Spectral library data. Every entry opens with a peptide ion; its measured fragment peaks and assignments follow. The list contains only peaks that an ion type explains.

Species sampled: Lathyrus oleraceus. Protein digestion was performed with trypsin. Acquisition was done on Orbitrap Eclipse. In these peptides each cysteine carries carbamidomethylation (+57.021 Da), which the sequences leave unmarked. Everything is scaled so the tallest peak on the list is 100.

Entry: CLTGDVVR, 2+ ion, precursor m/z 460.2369
86.10 8 imm L/I
133.04 13 a1
158.09 2 y1-NH3
175.12 14 y1
215.14 1 internal LT
246.13 95 a2
257.16 4 y2-NH3
274.12 7 b2
274.19 4 y2
357.16 1 b3-H2O
373.17 4 internal TGDV
373.26 21 y3
375.17 5 b3
451.23 6 p-H2O²⁺
451.72 3 p-NH3²⁺
488.28 7 y4
528.28 1 y5-NH3
545.30 29 y5
628.34 3 y6-H2O
629.33 2 y6-NH3
646.35 100 y6
741.42 2 y7-H2O
759.44 10 y7
Estimated confidence: very high, 99%

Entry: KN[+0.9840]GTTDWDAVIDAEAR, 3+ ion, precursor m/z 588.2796
159.08 3 internal GT
159.09 15 imm W
175.12 8 y1
201.12 2 internal ID-CO
229.12 3 internal ID
246.16 20 y2
302.11 5 internal DW
316.11 2 internal DAE
337.68 3 y6²⁺
373.15 2 internal WDA
375.20 5 y3
402.20 2 b4
402.68 2 b7²⁺
429.21 2 y4-NH3
446.24 41 y4
460.19 8 b8²⁺
485.23 2 b5-H2O
486.71 2 b9-H2O²⁺
495.71 6 b9²⁺
503.25 4 b5
544.24 2 y5-NH3
561.26 82 y5
600.26 3 b6-H2O
618.28 20 b6
656.34 2 y6-H2O
657.33 2 y6-NH3
674.35 100 y6
773.42 26 y7
804.35 9 b7
844.45 14 y8
901.37 5 b8-H2O
919.38 33 b8
959.48 7 y9
962.42 3 a9
972.41 6 b9-H2O
990.42 61 b9
1061.49 3 a10
1071.47 3 b10-H2O
1089.49 27 b10
Estimated confidence: very high, 98%